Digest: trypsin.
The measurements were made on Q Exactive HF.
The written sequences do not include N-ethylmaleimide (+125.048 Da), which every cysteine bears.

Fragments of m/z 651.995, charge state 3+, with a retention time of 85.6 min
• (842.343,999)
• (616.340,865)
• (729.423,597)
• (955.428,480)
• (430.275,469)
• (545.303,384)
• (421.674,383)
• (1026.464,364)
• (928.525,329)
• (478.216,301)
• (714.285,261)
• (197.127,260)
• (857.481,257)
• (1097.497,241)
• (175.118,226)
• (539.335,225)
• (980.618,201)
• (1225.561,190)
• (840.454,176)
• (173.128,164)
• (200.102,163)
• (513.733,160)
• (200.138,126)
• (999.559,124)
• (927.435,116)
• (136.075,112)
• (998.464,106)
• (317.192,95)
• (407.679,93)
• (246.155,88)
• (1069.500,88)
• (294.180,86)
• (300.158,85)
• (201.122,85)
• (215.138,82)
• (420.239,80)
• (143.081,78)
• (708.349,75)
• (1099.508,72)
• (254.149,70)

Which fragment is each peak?
143.081 internal AA | 175.118 y(1) | 200.102 internal AQ | 246.155 y(2) | 300.158 y(6)-17^2+ | 317.192 y(3) | 420.239 y(8)-18^2+ | 421.674 b(6)^2+ | 430.275 y(4) | 478.216 b(7)^2+ | 513.733 b(8)^2+ | 545.303 y(5) | 616.340 y(6) | 714.285 b(5) | 729.423 y(7) | 840.454 y(8)-17 | 842.343 b(6) | 857.481 y(8) | 927.435 a(7) | 928.525 y(9) | 955.428 b(7) | 998.464 a(8) | 999.559 y(10) | 1026.464 b(8) | 1069.500 a(9) | 1097.497 b(9) | 1225.561 b(10)

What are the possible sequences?
CDRVDQLAAQLADLAAR
Confidence: 0.90